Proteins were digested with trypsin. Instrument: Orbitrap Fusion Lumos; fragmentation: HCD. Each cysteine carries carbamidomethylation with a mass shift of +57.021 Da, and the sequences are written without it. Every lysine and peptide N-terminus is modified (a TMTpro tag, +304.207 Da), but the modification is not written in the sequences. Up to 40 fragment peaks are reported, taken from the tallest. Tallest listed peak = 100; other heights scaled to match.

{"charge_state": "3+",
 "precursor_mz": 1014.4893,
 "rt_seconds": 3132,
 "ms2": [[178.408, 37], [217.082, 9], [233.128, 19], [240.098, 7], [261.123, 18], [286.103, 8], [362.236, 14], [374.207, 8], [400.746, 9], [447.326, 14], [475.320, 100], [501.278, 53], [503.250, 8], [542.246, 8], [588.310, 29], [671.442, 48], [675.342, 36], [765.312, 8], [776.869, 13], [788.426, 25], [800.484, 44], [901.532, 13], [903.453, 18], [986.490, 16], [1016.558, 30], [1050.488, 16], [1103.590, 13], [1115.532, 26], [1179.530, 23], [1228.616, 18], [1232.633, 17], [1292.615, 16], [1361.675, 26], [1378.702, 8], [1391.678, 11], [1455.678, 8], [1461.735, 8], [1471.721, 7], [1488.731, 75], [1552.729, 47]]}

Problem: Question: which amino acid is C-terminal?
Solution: R = arginine.

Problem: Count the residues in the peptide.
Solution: 24 residues.

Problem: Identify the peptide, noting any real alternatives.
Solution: GIPVETDSEEQPYLEM(ox)DLSSPQTR
Certainty: 99%

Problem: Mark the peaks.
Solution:
y4	501.278
y5	588.310
y6	675.342
y7	788.426
y8	903.453
y9	1050.488
y10	1179.530
y11	1292.615
y12	1455.678
y13	1552.729
y13 2+	776.869
b1	362.236
b2	475.320
b4	671.442
b5	800.484
b6	901.532
b7	1016.558
b8	1103.590
b9	1232.633
b10	1361.675
y9-CH4SO	986.490
y10-CH4SO	1115.532
y11-CH4SO	1228.616
y12-CH4SO	1391.678
y13-CH4SO	1488.731
b11-H2O	1471.721
a2	447.326
TD internal	217.082
PY-CO internal	233.128
PY internal	261.123
PYL internal	374.207
PYLE internal	503.250
PVETD internal	542.246
PYLEM(ox)D internal	765.312

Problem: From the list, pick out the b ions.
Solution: b1, b2, b4, b5, b6, b7, b8, b9 and b10.

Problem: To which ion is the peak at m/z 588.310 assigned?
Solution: Peak m/z 588.310 -> y5: the last 5 residues (SPQTR), charge 1+.